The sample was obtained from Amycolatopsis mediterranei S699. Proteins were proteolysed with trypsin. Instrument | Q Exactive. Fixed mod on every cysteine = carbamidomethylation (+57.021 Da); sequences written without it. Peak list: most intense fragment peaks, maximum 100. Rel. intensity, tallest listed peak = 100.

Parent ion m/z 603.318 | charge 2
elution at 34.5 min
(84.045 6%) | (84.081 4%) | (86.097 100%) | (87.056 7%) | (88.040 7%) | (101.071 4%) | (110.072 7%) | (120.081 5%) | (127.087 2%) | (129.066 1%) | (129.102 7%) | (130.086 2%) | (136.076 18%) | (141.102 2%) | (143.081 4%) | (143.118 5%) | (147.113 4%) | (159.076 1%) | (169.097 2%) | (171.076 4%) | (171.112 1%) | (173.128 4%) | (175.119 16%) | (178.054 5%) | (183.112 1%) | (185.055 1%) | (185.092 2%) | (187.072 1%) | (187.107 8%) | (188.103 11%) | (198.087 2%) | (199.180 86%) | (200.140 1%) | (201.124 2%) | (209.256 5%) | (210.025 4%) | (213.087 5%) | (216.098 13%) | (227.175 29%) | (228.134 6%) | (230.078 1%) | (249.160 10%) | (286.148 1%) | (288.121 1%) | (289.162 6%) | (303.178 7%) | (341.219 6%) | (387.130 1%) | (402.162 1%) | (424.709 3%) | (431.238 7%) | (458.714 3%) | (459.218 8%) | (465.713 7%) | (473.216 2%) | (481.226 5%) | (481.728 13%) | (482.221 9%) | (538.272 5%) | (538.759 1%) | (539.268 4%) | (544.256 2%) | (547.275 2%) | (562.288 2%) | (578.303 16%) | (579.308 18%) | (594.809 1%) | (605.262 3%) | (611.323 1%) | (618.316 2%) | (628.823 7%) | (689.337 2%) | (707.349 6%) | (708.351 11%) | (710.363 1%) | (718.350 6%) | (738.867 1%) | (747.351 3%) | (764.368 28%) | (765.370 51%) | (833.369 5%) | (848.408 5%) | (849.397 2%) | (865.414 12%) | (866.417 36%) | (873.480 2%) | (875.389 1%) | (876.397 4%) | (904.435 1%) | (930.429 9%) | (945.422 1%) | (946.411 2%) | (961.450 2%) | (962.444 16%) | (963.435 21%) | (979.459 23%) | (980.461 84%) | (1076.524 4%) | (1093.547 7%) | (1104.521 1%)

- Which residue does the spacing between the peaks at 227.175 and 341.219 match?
  The residue mass of asparagine (N) is 114.043, which matches the gap of 114.044.

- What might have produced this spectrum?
  LLNTGEFQQR
Confidence: 99%

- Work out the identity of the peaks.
  84.045 -> imm. E-H2O, 86.097 -> imm. L/I, 87.056 -> imm. N, 101.071 -> imm. Q, 120.081 -> imm. F, 159.076 -> int. TG, 175.119 -> y1, 187.072 -> int. GE, 188.103 -> int. NT-CO, 198.087 -> int. NT-H2O, 199.180 -> a2, 200.140 -> int. LN-CO, 216.098 -> int. NT, 227.175 -> b2, 228.134 -> int. LN, 286.148 -> y2-NH3, 288.121 -> int. TGE, 303.178 -> y2, 341.219 -> b3, 402.162 -> int. NTGE, 431.238 -> y3, 481.226 -> y8-H2O++, 481.728 -> y8-NH3++, 578.303 -> y4, 594.809 -> p-NH3++, 689.337 -> y5-H2O, 707.349 -> y5, 747.351 -> y6-NH3, 764.368 -> y6, 865.414 -> y7, 961.450 -> y8-H2O, 962.444 -> y8-NH3, 979.459 -> y8

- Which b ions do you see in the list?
  b2 and b3.

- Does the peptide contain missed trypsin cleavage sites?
  Missed cleavages: none.

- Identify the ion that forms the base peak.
  The ion imm. L/I accounts for m/z 86.097: the immonium ion of leucine or isoleucine.